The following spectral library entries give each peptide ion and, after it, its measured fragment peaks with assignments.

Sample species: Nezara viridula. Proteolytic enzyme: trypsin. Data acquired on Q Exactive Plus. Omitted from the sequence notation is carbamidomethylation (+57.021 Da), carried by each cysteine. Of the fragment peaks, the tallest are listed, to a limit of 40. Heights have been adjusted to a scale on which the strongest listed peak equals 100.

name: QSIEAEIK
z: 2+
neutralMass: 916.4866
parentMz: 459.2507
mz: [70.066,72.081,84.045,84.081,86.097,101.071,102.055,129.066,129.102,130.086,136.076,147.113,159.091,171.076,171.149,173.128,175.119,187.144,198.087,199.071,199.180,201.123,216.097,243.132,258.144,260.196,275.171,284.161,330.130,388.253,450.244,511.249,571.307,574.332,589.318,624.336,640.292,690.333,702.401,789.434]
rel: [6.1,20.5,13.3,10.2,100.0,26.7,10.9,7.2,19.7,14.7,29.1,36.4,6.0,8.3,8.0,7.0,6.2,9.8,9.7,7.4,13.3,5.3,5.1,5.2,6.5,25.5,5.2,6.9,5.4,5.8,41.0,5.8,9.7,6.8,25.4,6.1,18.2,11.5,10.3,5.5]
annotation: [null,null,"imm E-H2O","imm K-NH3","imm L/I","a1","imm E",null,"y1-H2O","y1-NH3",null,"y1",null,null,null,"int SI-CO",null,null,"b2-H2O","b2-NH3",null,"int SI","b2","int IE",null,"y2",null,null,"int EAE",null,"precursor-H2O 2+","b5-H2O","y5-H2O",null,"y5",null,"b6-H2O",null,"y6","y7"]
Chance of being right: 0.99